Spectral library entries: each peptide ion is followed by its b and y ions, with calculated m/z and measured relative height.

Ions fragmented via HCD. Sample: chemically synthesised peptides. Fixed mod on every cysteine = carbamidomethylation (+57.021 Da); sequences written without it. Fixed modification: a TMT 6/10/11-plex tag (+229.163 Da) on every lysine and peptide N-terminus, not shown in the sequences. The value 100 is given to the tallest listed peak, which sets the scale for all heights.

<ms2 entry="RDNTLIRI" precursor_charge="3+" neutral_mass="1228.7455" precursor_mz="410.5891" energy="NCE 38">
<mz_values>132.102 193.639 251.153 288.203 308.174 358.698 401.287 415.240 471.782 501.298 514.371 615.419 716.389 729.462 829.473 844.489</mz_values>
<intensity_values>10 15 61 97 14 41 100 65 35 10 33 10 6 9 12 3</intensity_values>
<ion>"y1" "b1++" "b2++" "y2" "b3++" "b4++" "y3" "b5++" "b6++" "b2" "y4" "y5" "b4" "y6" "b5" "y7"</ion>
</ms2>

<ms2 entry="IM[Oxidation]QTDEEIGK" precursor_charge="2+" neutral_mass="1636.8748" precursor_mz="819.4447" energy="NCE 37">
<mz_values>343.254 376.276 433.297 490.290 546.381 618.348 675.424 719.396 804.466 834.423 919.493 963.465 1020.541 1092.508 1148.600 1205.592 1262.614 1295.635</mz_values>
<intensity_values>100 40 100 13 60 7 32 5 69 14 35 6 33 12 17 9 3 5</intensity_values>
<ion>"b1" "y1" "y2" "b2" "y3" "b3" "y4" "b4" "y5" "b5" "y6" "b6" "y7" "b7" "y8" "b8" "b9" "y9"</ion>
</ms2>

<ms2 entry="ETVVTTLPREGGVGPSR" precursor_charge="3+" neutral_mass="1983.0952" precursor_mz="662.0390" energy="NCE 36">
<mz_values>175.119 359.213 416.225 460.260 506.270 559.329 613.869 629.337 658.397 713.394 735.412 758.379 759.445 762.928 784.946 813.457 860.493 905.499 914.480 973.577</mz_values>
<intensity_values>38 15 8 15 15 31 8 23 31 15 15 23 15 8 23 69 23 23 100 8</intensity_values>
<ion>"y1" "b1" "y4" "b2" "y10++" "b3" "b9++" "y7" "b4" "y14++" "b12++" "y8" "b5" "y15++" "b13++" "b14++" "b6" "b16++" "y9" "b7"</ion>
</ms2>

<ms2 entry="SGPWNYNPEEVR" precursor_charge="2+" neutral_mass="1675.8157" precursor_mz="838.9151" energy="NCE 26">
<mz_values>175.119 274.187 317.202 374.224 403.230 629.325 652.307 657.356 743.368 771.399 906.432 934.462 1020.474 1048.505 1206.554 1274.600 1303.607 1360.628 1403.643 1502.711</mz_values>
<intensity_values>69 100 44 37 32 38 3 10 28 33 27 31 24 82 5 26 24 37 53 31</intensity_values>
<ion>"y1" "y2" "b1" "b2" "y3" "y5" "y10++" "b4" "y6" "b5" "y7" "b6" "y8" "b7" "y9" "b9" "y10" "y11" "b10" "b11"</ion>
</ms2>

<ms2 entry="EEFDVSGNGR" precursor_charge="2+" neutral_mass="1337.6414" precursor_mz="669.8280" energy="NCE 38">
<mz_values>175.119 232.140 295.156 346.183 359.213 403.205 488.255 490.237 589.305 635.324 704.332 750.351 849.419 851.401 936.451 980.443 993.473 1107.516</mz_values>
<intensity_values>25 9 1 3 30 8 30 13 93 13 11 100 19 19 10 14 7 5</intensity_values>
<ion>"y1" "y2" "y6++" "y3" "b1" "y4" "b2" "y5" "y6" "b3" "y7" "b4" "b5" "y8" "b6" "y9" "b7" "b8"</ion>
</ms2>

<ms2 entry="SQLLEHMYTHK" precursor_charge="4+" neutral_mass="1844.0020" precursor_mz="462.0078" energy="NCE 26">
<mz_values>257.171 349.187 376.276 389.226 429.895 445.261 454.747 469.269 513.335 523.276 534.789 558.345 587.797 614.382 616.321 644.339 666.845 671.429 777.446 800.472 908.486</mz_values>
<intensity_values>14 19 48 5 5 67 29 19 19 57 14 100 67 14 14 33 14 29 19 24 10</intensity_values>
<ion>"y2++" "y6+++" "y1" "y4++" "y8+++" "b2" "y5++" "b6++" "y2" "y6++" "b7++" "b3" "y7++" "y3" "b8++" "y8++" "b9++" "b4" "y4" "b5" "y5"</ion>
</ms2>